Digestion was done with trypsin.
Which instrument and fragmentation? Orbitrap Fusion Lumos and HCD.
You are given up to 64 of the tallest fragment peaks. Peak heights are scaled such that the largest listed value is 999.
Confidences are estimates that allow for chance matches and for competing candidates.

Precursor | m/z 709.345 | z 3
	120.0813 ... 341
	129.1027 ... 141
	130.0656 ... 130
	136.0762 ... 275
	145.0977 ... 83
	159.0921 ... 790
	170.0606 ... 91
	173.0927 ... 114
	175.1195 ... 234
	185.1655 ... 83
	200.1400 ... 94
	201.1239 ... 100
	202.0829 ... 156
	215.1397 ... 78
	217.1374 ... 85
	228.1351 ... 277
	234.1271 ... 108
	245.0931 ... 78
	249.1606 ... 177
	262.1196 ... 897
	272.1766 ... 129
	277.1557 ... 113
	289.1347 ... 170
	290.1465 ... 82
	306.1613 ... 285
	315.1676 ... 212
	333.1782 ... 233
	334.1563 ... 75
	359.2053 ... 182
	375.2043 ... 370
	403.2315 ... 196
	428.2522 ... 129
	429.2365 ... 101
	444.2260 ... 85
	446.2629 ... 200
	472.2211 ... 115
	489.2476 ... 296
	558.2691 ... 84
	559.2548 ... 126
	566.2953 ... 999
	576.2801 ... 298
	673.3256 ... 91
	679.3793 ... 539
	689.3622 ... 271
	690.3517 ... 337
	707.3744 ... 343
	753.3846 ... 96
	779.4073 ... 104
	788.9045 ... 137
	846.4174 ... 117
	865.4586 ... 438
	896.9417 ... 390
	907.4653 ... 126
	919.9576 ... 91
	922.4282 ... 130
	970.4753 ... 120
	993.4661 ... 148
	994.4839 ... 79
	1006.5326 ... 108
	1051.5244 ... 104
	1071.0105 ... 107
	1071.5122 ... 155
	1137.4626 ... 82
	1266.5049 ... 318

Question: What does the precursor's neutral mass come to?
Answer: A neutral mass of 2125.013 Da follows from (m/z − 1.00728) × 3.

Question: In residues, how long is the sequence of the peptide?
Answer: The peptide is 17 residues long.

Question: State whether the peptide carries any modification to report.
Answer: No, there is none to report.

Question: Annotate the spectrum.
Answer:
- 175.1195: y(1) +R
- 359.2053: y(3) +PS
- 779.4073: y(6) +EYK
- 907.4653: y(7) +Q
- 1006.5326: y(8) +V
- 689.3622: y(11)^2 +EEI
- 753.3846: y(12)^2 +Q
- 788.9045: y(13)^2 +A
- 846.4174: y(14)^2 +D
- 896.9417: y(15)^2 +T
- 970.4753: y(16)^2 +F
- 334.1563: b(2) +WF
- 306.1613: a(2)
- 120.0813: F immonium
- 136.0762: Y immonium
- 159.0921: W immonium

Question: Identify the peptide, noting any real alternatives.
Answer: WFTDAQEEIVQEYKPSR
Probability correct: 0.99

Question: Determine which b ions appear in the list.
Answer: b2.

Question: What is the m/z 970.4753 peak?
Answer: Ion: y(16)^2. m/z: 970.4753. Corresponds to the last 16 residues (FTDAQEEIVQEYKPSR), charge 2+.